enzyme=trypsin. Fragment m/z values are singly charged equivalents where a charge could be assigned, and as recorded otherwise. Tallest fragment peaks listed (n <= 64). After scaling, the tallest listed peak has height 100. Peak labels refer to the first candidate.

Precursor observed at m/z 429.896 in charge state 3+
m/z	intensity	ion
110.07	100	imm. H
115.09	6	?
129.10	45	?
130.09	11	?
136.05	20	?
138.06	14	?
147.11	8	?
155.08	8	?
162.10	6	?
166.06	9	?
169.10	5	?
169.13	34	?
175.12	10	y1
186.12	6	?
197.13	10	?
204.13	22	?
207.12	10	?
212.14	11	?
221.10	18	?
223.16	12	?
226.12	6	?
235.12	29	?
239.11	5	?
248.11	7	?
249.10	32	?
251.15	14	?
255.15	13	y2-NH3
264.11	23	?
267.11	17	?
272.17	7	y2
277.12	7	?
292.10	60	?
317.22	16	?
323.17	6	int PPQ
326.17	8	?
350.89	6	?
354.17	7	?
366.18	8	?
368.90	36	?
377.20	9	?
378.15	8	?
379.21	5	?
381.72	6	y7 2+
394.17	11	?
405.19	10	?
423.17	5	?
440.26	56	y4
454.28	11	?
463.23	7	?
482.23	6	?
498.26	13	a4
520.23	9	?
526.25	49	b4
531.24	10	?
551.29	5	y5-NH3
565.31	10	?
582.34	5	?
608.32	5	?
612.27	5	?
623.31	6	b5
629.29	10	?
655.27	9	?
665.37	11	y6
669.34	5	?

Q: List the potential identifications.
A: RHTMPPQPAPR
Conf.: 0.99
Runners-up: none close